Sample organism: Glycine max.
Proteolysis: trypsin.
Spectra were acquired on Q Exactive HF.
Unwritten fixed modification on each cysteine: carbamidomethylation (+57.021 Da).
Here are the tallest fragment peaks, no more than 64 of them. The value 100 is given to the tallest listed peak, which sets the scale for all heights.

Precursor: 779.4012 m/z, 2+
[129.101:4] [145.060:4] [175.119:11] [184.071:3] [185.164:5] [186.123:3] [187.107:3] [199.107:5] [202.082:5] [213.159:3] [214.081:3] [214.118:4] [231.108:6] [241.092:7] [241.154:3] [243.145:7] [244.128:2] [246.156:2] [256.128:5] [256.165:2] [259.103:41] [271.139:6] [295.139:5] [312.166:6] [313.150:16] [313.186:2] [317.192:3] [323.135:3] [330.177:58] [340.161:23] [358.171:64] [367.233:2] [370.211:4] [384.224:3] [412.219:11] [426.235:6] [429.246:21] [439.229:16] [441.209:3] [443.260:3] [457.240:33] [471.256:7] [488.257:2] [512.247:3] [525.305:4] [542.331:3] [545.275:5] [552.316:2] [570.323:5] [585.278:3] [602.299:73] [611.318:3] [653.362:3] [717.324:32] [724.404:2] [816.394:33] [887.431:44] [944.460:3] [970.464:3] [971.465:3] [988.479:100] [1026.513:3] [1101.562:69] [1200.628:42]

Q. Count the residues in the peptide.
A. Peptide length = 18 residues.

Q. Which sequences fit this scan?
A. SGGGVVITAVDGGGNAAR
Chance of being right: 99%

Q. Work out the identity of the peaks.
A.
175.119,y1
246.156,y2
317.192,y3
488.257,y5
545.275,y6
602.299,y7
717.324,y8
816.394,y9
887.431,y10
988.479,y11
1101.562,y12
1200.628,y13
145.060,b2
202.082,b3
259.103,b4
358.171,b5
457.240,b6
570.323,b7
585.278,y7-17
970.464,y11-18
184.071,b3-18
241.092,b4-18
340.161,b5-18
439.229,b6-18
552.316,b7-18
653.362,b8-18
724.404,b9-18
231.108,a4
330.177,a5
429.246,a6
542.331,a7
185.164,internal-VI-28
213.159,internal-VI
214.118,internal-GGV
256.165,internal-GVV
271.139,internal-GGGV
313.186,internal-GGVV
971.465,y11-18 iso1

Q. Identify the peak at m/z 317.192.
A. The peak at m/z 317.192 comes from y3, that is, the last 3 residues (AAR), charge 1+.

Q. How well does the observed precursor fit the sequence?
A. Theoretical m/z 779.4026; mass error -1.8 ppm.